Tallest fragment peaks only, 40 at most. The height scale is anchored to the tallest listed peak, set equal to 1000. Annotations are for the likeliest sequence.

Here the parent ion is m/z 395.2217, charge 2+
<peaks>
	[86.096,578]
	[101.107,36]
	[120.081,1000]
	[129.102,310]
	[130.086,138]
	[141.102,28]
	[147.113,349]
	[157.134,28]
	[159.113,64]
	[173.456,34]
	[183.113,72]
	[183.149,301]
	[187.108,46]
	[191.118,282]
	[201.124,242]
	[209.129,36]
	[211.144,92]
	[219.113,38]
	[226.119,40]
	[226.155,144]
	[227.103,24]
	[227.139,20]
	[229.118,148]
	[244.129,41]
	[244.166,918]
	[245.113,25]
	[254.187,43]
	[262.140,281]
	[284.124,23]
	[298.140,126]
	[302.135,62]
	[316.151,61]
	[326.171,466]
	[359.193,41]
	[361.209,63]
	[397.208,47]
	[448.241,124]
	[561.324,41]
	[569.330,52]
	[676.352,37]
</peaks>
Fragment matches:
86.096 → imm L/I
101.107 → imm K
129.102 → y1-H2O
130.086 → y1-NH3
147.113 → y1
201.124 → a2
229.118 → b2
244.129 → y2-H2O
245.113 → y2-NH3
262.140 → y2
284.124 → internal-SVD-H2O
298.140 → internal-DIS-H2O
302.135 → internal-SVD
316.151 → internal-DIS
361.209 → y3
448.241 → y4
561.324 → y5
676.352 → y6
Suggested sequence: IDISVDK, 99%
Modified residues: none; Theoretical neutral mass: 788.4280 Da; Explained intensity: 41%; From protein: Chaperone protein HtpG (htpG, Q8RGH4); Taxon: Fusobacterium nucleatum; Residues the ladder does not order: none

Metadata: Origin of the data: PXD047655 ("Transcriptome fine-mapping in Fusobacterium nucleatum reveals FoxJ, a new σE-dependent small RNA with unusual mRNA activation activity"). The specimen is from Fusobacterium nucleatum subsp. nucleatum ATCC 23726. Conditions of this sample: strain: ATCC 23726; material: cells; genome: NZ_CP028109.1. Enzyme: trypsin. These are HCD spectra acquired on Orbitrap Fusion.